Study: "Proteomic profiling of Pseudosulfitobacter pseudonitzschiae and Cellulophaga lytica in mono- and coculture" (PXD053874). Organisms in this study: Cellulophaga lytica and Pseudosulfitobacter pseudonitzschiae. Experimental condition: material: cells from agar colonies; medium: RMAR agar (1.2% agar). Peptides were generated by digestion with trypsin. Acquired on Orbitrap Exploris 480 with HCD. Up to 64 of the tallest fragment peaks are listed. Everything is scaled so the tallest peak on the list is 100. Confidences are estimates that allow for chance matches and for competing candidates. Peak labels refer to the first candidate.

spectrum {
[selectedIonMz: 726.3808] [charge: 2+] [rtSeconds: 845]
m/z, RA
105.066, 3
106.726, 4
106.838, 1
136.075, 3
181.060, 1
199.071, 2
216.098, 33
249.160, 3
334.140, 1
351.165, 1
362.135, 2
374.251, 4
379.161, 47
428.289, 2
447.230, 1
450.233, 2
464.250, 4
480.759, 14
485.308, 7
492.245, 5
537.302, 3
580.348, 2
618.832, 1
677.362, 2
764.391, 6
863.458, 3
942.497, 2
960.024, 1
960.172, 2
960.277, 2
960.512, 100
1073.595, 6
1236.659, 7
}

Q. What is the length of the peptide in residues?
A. 13 residues in total.

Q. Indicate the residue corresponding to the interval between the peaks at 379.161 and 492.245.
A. The difference is 113.084, which corresponds to leucine or isoleucine (L/I), residue mass 113.084.

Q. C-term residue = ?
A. That is arginine (R).

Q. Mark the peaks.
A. 374.251 y3+ +KAR, 677.362 y6+ +STD, 764.391 y7+ +S, 863.458 y8+ +V, 960.512 y9+ +P, 480.759 y9++, 1073.595 y10+ +I, 537.302 y10++, 1236.659 y11+ +Y, 618.832 y11++, 216.098 b2+ +SQ, 379.161 b3+ +Y, 492.245 b4+ +I, 942.497 y9-H2O+, 199.071 b2-NH3+, 362.135 b3-NH3+, 351.165 a3+, 464.250 a4+, 136.075 imm Y

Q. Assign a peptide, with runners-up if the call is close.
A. SQYIPVSSTDKAR
Est. probability: 0.99

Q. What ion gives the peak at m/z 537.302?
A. Peak m/z 537.302 -> y10++: the last 10 residues (IPVSSTDKAR), charge 2+.

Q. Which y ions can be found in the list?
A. y3, y6, y7, y8, y9, y10 and y11.